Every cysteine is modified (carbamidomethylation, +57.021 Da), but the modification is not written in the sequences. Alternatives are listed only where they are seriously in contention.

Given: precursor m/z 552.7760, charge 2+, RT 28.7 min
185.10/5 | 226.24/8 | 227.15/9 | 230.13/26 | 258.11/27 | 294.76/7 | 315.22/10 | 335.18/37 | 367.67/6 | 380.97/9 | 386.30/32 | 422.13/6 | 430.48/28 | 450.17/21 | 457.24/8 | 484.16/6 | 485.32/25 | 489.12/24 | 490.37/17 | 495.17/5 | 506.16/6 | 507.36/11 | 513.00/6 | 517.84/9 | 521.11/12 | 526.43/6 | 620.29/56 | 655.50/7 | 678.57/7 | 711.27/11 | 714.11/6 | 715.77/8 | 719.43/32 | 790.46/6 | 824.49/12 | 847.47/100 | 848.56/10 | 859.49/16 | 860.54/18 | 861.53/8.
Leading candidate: GTVGAVAVDCR
Assignment confidence: 99%
Modifications: only the fixed ones
Formula: C44H77N15O16S
Monoisotopic mass: 1103.5393 Da
Mass error: -1.7 ppm
Cleavages seen: 6 of 10
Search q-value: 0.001
Observed mass: 1103.537 Da
Stretches of unproven order: G1-V3, A7-V8, C10-R11
Ion assignments: 335.18 y2+; 450.17 y3+; 620.29 y5+; 719.43 y6+; 790.46 y7+; 847.47 y8+; 258.11 b3+; 315.22 b4+; 386.30 b5+; 485.32 b6+; 655.50 b8+; 230.13 a3+; 848.56 y8+ M+1

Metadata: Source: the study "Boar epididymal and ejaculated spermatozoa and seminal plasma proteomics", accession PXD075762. Biological source: Sus scrofa domesticus. Conditions of this sample: strain: Pietrain; material: epididymal spermatozoa; health: mature fertile; fraction: gel band 17; extract: SDS extraction, SDS-PAGE in-gel tryptic digest. The digest was prepared with trypsin. Instrument = LTQ Orbitrap Velos; fragmentation = CID. Fragment masses are of low resolution, good to about 0.5 m/z.